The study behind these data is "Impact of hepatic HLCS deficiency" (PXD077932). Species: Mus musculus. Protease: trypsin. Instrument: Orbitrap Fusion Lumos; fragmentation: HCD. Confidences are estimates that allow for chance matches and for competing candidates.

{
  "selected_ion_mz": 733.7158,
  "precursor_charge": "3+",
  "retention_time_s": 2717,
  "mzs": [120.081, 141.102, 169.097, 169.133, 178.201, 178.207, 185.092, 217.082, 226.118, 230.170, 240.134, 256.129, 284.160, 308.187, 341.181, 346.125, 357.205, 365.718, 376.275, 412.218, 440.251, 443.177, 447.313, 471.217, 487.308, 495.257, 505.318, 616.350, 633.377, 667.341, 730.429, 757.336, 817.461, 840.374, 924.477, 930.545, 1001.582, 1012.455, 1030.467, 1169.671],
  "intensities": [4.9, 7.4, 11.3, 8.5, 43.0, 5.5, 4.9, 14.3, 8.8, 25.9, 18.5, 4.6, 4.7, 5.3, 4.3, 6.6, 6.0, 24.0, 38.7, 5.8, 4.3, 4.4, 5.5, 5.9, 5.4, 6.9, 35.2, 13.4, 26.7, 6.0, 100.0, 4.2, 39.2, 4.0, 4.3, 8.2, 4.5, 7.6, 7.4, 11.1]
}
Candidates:
  TDEPVSGATTAPAALSPQEK[TMT6plex], 99%
Modifications: a TMT 6/10/11-plex tag on K20 | Molecular formula: C91[13C]4H156N23[15N]O35 | Monoisotopic mass: 2198.1269 Da | Precursor error: -0.6 ppm | Share of listed intensity explained: 83% | Source protein: Tensin-1 (Tns1, E9Q0S6) | Location: 589-608 | Organism: Mus musculus | Measured neutral mass: 2198.126 Da | Order not fixed by the main ion series: T1-D2, V5-A8, T9-A11, P12-A13
Peak assignments:
| m/z | ion |
|---|---|
| 730.429 | y4+ |
| 817.461 | y5+ |
| 376.275 | y1+ |
| 505.318 | y2+ |
| 633.377 | y3+ |
| 230.170 | whole tag |
| 365.718 | y4++ |
| 240.134 | int(APA) |
| 217.082 | b2+ |
| 616.350 | y3-NH3+ |
| 169.097 | int(AP) |
| 1169.671 | y9+ |
| 226.118 | int(PQ) |
| 930.545 | y6+ |
| 1012.455 | b11-H2O+ |
| 1030.467 | b11+ |
| 141.102 | int(AP-CO) |
| 346.125 | b3+ |
| 357.205 | y4-NH3++ |
| 412.218 | int(PVSGA) |
| 487.308 | y2-H2O+ |
| 308.187 | y3-H2O++ |
| 185.092 | int(SP) |
| 284.160 | int(PVS) |
| 1001.582 | y7+ |
| 443.177 | b4+ |
| 440.251 | int(PAALS) |
| 341.181 | int(PVSG) |
| 757.336 | b8+ |
| 840.374 | b9-H2O+ |